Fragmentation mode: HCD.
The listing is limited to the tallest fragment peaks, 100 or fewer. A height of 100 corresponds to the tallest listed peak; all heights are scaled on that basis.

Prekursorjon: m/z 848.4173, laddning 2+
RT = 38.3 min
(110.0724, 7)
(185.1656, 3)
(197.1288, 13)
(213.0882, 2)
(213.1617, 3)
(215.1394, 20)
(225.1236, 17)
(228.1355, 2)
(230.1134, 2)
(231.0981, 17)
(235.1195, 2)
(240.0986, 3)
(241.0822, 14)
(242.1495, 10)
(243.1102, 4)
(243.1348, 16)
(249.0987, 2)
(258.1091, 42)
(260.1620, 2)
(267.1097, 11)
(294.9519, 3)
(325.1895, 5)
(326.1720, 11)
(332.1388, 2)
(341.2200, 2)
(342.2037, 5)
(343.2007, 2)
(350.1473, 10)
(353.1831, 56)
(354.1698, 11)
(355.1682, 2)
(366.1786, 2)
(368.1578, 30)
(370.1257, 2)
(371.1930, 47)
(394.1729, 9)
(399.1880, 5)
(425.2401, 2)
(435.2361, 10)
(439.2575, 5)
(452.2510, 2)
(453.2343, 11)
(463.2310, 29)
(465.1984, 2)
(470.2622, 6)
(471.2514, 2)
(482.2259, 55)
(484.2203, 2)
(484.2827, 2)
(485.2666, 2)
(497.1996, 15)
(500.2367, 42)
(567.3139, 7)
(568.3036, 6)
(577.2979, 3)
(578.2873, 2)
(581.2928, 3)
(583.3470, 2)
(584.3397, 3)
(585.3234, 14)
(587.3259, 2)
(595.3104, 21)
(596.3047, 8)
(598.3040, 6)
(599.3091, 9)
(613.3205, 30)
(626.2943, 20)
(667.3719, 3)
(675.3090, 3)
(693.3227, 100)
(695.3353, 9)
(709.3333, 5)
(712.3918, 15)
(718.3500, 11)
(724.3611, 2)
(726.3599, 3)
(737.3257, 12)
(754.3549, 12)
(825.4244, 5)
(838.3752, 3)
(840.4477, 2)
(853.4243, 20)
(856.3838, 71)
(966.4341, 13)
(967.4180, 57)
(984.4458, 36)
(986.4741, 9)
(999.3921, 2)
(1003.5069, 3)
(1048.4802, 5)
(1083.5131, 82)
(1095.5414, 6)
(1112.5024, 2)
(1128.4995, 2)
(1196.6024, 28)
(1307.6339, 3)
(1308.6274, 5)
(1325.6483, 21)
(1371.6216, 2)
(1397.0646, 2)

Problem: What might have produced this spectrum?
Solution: ELQELVQYPVEHPD
Conf.: 0.99

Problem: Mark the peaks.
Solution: imm(H) at 110.07, internal-LV-CO at 185.17, internal-PV at 197.13, y2-H2O at 213.09, internal-LV at 213.16, a2 at 215.14, b2-H2O at 225.12, internal-VQ at 228.14, internal-QE-CO at 230.11, y2 at 231.10, internal-HP at 235.12, internal-QE-H2O at 240.10, internal-LQ at 242.15, b2 at 243.13, internal-EH-H2O at 249.10, internal-QE at 258.11, internal-EH at 267.11, internal-PVE at 326.17, internal-LVQ at 341.22, internal-ELV at 342.20, a3 at 343.20, y3-H2O at 350.15, b3-H2O at 353.18, b3-NH3 at 354.17, internal-VEH at 366.18, y3 at 368.16, b3 at 371.19, internal-PVEH at 463.23, internal-QELV at 470.26, b4-H2O at 482.23, y4 at 497.20, b4 at 500.24, a5 at 585.32, b5-H2O at 595.31, b5 at 613.32, y6-H2O at 675.31, y6 at 693.32, b6 at 712.39, y12-H2O^2 at 718.35, b12-H2O^2 at 724.36, y7-H2O at 838.38, b7 at 840.45, y7 at 856.38, y8-H2O at 966.43, y8-NH3 at 967.42, y8 at 984.45, b8 at 1003.51, y9 at 1083.51, y10 at 1196.60, y11-H2O at 1307.63, y11 at 1325.65

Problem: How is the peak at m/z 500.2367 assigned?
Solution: Ion: b4. m/z: 500.2367. Corresponds to the first 4 residues (ELQE), charge 1+.

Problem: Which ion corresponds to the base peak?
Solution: The m/z 693.3227 peak is y6, meaning the last 6 residues (PVEHPD), charge 1+.

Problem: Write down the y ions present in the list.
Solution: y2, y3, y4, y6, y7, y8, y9, y10 and y11.

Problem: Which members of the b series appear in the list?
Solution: b2, b3, b4, b5, b6, b7 and b8.